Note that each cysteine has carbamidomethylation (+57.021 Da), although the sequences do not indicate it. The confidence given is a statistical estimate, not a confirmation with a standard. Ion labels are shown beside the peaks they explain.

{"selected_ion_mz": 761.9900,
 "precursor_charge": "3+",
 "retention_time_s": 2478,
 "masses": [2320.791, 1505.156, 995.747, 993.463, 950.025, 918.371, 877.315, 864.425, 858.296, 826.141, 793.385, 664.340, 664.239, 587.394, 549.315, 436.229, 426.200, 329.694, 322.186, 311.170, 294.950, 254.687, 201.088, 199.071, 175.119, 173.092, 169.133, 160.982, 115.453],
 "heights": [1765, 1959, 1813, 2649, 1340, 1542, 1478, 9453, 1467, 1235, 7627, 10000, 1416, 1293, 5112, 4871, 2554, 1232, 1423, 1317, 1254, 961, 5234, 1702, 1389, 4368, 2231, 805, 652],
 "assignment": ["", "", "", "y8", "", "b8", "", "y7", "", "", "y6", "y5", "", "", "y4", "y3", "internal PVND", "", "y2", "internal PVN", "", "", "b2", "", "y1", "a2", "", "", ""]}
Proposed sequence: AEPVNDYEGNDSEAEDLNFR [0.99]
Mass error: -3.6 ppm | Intensity explained: 72% | Protein match: Tyrosine-protein phosphatase non-receptor type 20 (PTPN20, Q4JDL3) | Residues: 9-28 | Species: Homo sapiens | Measured neutral mass: 2282.948 Da | Order taken from the database: A1-E2, P3-E8, G9-S12

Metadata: Source organism: Homo sapiens. The digestion used trypsin. MS2 fragmentation method: HCD.